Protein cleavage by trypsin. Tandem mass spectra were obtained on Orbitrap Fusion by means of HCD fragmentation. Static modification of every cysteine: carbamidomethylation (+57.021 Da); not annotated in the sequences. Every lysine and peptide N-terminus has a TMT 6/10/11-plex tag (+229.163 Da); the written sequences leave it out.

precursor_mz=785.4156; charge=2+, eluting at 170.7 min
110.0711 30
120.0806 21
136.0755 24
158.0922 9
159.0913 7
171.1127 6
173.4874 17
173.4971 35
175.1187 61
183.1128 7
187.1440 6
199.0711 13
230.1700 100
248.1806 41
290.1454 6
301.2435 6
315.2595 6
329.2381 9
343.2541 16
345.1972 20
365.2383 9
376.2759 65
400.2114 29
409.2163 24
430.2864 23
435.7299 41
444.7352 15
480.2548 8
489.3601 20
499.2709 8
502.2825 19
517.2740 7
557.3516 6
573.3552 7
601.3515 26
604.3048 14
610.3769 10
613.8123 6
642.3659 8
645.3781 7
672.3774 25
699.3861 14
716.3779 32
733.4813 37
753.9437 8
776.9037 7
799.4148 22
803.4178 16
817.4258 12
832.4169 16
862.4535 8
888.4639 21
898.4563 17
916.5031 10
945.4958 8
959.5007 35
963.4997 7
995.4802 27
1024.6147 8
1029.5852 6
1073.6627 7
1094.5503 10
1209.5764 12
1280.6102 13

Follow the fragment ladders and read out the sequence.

The uncharged mass of the precursor at m/z 785.4156 (2+) is 1568.817 Da.

y ions read from the C-terminal end; the starting point is water plus a proton (19.018):
y1 175.1187: +156.1009 = R
y2 290.1454: +115.0267 = D
y? 898.4563: +608.3109 = residues not identified by this step
Delta mass, final y ion to intact peptide (MH+): 671.37 = residues not identified by this step

Beginning at a proton (1.007), read the b ions from the N-terminus:
b1 345.1972: +344.1899 = D with the terminal +229.16
b3 557.3516: +212.1544 = a mass that would fit L/I + V
b4 672.3774: +115.0258 = D
b5 803.4178: +131.0404 = M
b6 916.5031: +113.0853 = L/I
b7 1029.5852: +113.0821 = L/I

Across the two ladders, b 1029.5852 to the complement of y 290.1454: 251.10 = a mass that would fit H + N

Result: D(212.1544 Da)DMLL(251.10 Da)DR, incomplete where a mass is shown. Mass does not tell L from I, so L stands for either.

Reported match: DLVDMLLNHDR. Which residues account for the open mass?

LV weighs 212.152, for the gap of 212.1544.
NH weighs 251.102, for the gap of 251.10.
Calculated mass 1568.818 Da; observed 1568.817 Da.

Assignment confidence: 0.99
Peak assignments:
175.1187	y1 +R
290.1454	y2 +D
898.4563	y7
345.1972	b1 +D
557.3516	b3 +LV
672.3774	b4 +D
803.4178	b5 +M
916.5031	b6 +L
1029.5852	b7 +L
158.0922	y1-NH3
995.4802	y8-H2O
1094.5503	y9-H2O
430.2864	a2
776.9037	precursor-NH3++
110.0711	imm. H
230.1700	cleaved tag